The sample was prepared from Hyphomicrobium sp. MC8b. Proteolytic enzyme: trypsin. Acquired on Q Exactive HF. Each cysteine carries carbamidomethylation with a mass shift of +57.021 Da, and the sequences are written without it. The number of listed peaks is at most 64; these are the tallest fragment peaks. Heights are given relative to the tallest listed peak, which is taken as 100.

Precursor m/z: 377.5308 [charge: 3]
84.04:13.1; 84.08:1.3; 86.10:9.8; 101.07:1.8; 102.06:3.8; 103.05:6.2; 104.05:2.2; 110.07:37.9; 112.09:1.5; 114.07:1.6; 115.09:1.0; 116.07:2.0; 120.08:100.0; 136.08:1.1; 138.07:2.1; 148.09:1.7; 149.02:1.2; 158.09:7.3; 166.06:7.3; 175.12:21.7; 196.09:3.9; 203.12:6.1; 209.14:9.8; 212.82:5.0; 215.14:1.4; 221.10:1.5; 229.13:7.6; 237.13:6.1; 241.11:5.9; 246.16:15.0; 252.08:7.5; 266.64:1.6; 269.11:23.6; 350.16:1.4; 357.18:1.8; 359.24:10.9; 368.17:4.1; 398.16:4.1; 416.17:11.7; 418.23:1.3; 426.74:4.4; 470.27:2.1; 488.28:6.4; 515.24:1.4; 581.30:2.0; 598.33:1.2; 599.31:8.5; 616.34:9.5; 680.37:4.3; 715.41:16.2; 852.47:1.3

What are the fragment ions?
{"175.12": "y1", "246.16": "y2", "359.24": "y3", "488.28": "y4", "616.34": "y5", "715.41": "y6", "852.47": "y7", "426.74": "y7 2+", "416.17": "b3", "515.24": "b4", "158.09": "y1-NH3", "229.13": "y2-NH3", "470.27": "y4-H2O", "598.33": "y5-H2O", "599.31": "y5-NH3", "418.23": "y7-NH3 2+", "398.16": "b3-H2O", "209.14": "internal HV-CO", "237.13": "internal HV", "241.11": "internal MH-CO", "269.11": "internal MH", "357.18": "internal VQE", "368.17": "internal MHV", "84.04": "E-H2O immonium", "86.10": "L/I immonium", "101.07": "Q immonium", "102.06": "E immonium", "104.05": "M immonium", "110.07": "H immonium", "112.09": "R-NH3 immonium", "120.08": "F immonium"}

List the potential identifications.
FMHVQELAR (very high)

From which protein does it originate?
UDP-N-acetylglucosamine 1-carboxyvinyltransferase (murA, A0A1I7MVP9, Hyphomicrobium facile), residues 343 to 351 (other genes whose proteins hold it: 1).